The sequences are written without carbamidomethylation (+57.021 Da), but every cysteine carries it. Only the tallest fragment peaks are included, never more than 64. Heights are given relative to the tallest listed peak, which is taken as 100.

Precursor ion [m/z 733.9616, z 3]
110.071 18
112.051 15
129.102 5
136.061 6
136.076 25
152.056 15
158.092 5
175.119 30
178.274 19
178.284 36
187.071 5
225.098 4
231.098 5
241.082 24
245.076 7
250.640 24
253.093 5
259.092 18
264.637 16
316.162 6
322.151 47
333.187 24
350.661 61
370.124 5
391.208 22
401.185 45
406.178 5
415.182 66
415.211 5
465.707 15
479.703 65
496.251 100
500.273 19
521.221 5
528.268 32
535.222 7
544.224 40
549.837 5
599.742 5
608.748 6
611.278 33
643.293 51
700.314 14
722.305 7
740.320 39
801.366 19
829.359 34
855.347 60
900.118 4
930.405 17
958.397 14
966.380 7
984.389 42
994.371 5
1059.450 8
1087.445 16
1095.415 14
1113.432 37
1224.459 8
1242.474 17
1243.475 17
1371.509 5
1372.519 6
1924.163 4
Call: RFSHDGEEEEEDEDYGTR [almost certain]
Mods: none; Calculated monoisotopic mass: 2198.8625 Da; Matched intensity: 84%; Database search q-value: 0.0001; Protein: Zinc finger CCCH domain-containing protein 14 (Zc3h14, Q8BJ05); Organism: Mus musculus; Neutral mass: 2198.863 Da; Residues the ladder does not order: R1-S3, G16-T17
Peak identities: 110.071 is imm. H | 136.076 is imm. Y | 158.092 is y1-NH3 | 175.119 is y1 | 187.071 is internal-GE | 225.098 is internal-SH | 231.098 is internal-EE-CO | 241.082 is internal-EE-H2O | 245.076 is internal-ED | 253.093 is internal-HD | 259.092 is internal-EE | 264.637 is b4^2 | 316.162 is y3-NH3 | 322.151 is b5^2 | 333.187 is y3 | 350.661 is b6^2 | 391.208 is b3 | 406.178 is b7-H2O^2 | 415.182 is b7^2 | 479.703 is b8^2 | 496.251 is y4 | 500.273 is a4 | 528.268 is b4 | 535.222 is b9-H2O^2 | 544.224 is b9^2 | 599.742 is b10-H2O^2 | 608.748 is b10^2 | 611.278 is y5 | 643.293 is b5 | 700.314 is b6 | 722.305 is y6-H2O | 740.320 is y6 | 801.366 is a7 | 829.359 is b7 | 855.347 is y7 | 930.405 is a8 | 958.397 is b8 | 966.380 is y8-H2O | 984.389 is y8 | 1059.450 is a9 | 1087.445 is b9 | 1095.415 is y9-H2O | 1113.432 is y9 | 1224.459 is y10-H2O | 1242.474 is y10 | 1243.475 is y10 isotope | 1371.509 is y11 | 1372.519 is y11 isotope

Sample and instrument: This sample is of Mus musculus origin. Proximity labelling (BioID with BioSITe peptide enrichment) in mouse fibroblasts maps proteins at the nuclear lamina and lamin-associated domains (LADs). Cells expressing BirA-m6A-tracer with DD-Dam-LMNB1 were grown with or without shield-1 ligand, and compared with LAP2β-BioID and BirA-m6A-tracer-only controls. Digest: trypsin. These are HCD spectra acquired on LTQ Orbitrap.